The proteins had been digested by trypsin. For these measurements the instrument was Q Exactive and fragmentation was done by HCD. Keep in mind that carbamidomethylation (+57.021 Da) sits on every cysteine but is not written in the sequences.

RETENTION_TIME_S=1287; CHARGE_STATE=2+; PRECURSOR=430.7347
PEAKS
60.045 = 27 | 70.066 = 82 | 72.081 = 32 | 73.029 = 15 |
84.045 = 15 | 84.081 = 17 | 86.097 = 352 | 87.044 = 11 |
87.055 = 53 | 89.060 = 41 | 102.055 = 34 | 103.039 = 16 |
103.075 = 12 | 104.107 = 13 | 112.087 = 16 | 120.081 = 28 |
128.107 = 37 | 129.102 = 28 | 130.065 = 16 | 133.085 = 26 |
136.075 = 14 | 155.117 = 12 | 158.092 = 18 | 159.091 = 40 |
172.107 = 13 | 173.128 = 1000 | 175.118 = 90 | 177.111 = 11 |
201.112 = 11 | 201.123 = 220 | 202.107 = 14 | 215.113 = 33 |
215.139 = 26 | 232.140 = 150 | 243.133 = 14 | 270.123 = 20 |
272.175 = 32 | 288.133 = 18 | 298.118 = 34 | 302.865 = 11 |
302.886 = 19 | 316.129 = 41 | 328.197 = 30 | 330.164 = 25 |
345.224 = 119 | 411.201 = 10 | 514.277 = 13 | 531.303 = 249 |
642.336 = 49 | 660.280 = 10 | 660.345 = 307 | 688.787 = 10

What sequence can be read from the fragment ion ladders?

The precursor at m/z 430.7347, charge 2+, has a neutral mass of 859.455 Da.

y ions read from the C-terminal end; the starting point is water plus a proton (19.018):
y1 175.118: +156.100 = R
y2 232.140: +57.022 = G
y3 345.224: +113.084 = L/I
y4 531.303: +186.079 = W
y5 660.345: +129.042 = E
Taking the last y ion from MH+ leaves 200.12 = a gap (could be L/I + S, or T + V, in either order)

b ladder as read from the N-terminus, with a proton (1.007) as the base:
b2 201.123: +200.116 = a gap (could be L/I + S, or T + V, in either order)
b3 330.164: +129.041 = E

What the steps support is <200.116>EWLGR; they leave the rest open. L = Leu or Ile.

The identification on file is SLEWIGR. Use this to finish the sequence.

The gap of 200.116 is SL, calculated 200.116.
Whole peptide: calculated 859.455 Da, measured 859.455.

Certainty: 99%
Peak annotations: y1+ +R (175.118), y2+ +G (232.140), y3+ +I (345.224), y4+ +W (531.303), y5+ +E (660.345), b2+ +SL (201.123), b3+ +E (330.164), y1-NH3+ (158.092), y2-NH3+ (215.113), y3-NH3+ (328.197), y4-NH3+ (514.277), y5-H2O+ (642.336), a1+ (60.045), a2+ (173.128), int(LE-CO) (215.139), int(LE) (243.133), int(EW-CO) (288.133), int(EW-H2O) (298.118), int(EW) (316.129), immonium E-H2O (84.045), immonium L/I (86.097), immonium E (102.055), immonium R-NH3 (112.087), immonium W (159.091)